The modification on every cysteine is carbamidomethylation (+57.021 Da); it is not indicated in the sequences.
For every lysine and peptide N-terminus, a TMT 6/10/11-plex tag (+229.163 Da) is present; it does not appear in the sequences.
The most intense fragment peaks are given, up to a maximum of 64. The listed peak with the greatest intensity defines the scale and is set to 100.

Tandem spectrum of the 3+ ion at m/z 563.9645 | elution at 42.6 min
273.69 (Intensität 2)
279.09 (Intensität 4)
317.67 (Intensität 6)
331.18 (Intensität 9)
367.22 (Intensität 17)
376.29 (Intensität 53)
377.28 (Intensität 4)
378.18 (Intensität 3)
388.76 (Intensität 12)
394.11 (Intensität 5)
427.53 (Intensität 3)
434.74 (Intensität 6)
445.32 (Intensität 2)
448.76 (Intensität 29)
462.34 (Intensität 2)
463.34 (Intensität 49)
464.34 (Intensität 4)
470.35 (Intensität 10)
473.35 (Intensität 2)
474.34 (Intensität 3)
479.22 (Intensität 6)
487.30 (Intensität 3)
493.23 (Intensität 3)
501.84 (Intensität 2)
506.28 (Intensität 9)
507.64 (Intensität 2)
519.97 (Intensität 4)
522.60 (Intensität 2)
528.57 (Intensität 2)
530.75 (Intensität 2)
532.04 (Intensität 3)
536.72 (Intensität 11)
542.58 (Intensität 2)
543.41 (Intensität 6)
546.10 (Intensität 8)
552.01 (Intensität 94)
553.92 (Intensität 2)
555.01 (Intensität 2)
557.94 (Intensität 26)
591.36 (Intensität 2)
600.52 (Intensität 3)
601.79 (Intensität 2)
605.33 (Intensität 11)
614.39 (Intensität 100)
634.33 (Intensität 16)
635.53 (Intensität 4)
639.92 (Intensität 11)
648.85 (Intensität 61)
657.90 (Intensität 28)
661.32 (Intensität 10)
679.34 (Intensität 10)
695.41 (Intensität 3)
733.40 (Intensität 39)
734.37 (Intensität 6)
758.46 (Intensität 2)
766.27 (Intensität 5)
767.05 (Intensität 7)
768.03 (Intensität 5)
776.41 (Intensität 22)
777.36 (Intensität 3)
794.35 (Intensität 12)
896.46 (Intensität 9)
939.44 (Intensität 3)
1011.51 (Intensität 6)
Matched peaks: [(367.22, "b5(2+)"), (376.29, "y1"), (377.28, "y1 iso1"), (388.76, "y5-18(2+)"), (445.32, "y2-18"), (448.76, "b6(2+)"), (463.34, "y2"), (464.34, "y2 iso1"), (479.22, "y6(2+)"), (487.30, "b3"), (506.28, "b7(2+)"), (557.94, "prec-18(3+)"), (605.33, "b9-18(2+)"), (614.39, "b9(2+)"), (634.33, "b4"), (648.85, "b10-18(2+)"), (657.90, "b10(2+)"), (661.32, "y4-18"), (679.34, "y4"), (695.41, "y10(2+)"), (733.40, "b5"), (734.37, "b5 iso1"), (776.41, "y5-18"), (794.35, "y5"), (896.46, "b6"), (939.44, "y6-18"), (1011.51, "b7")]
Match: ASVM[Oxidation]VYDDTSK, 99%
Formula: C67[13C]8H122N14[15N]2O25S; Monoisotopic mass: 1688.8697 Da; Precursor error: +1.2 ppm; Explained intensity: 69%; Bond coverage: 8 of 10; Protein match: Ena/VASP-like protein (EVL, Q9UI08); Position in protein: 11-21; Organism: Homo sapiens; Precursor neutral mass: 1688.872 Da

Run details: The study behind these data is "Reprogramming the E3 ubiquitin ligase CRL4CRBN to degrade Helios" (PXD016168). Sample organism: Homo sapiens. Sample details: run type: fraction series; strain: Jurkat; material: cells; health: T-cell acute lymphoblastic leukemia cell line; time: 4 hours; tmt channels: vehicle (DMSO) x3, ALV1 1 µM, ALV2 1 µM; fraction: 4. Enzyme used for proteolysis: trypsin. The measurements used Orbitrap Fusion Lumos as the mass spectrometer and CID for fragmentation. Fragment masses are of low resolution, good to about 0.5 m/z.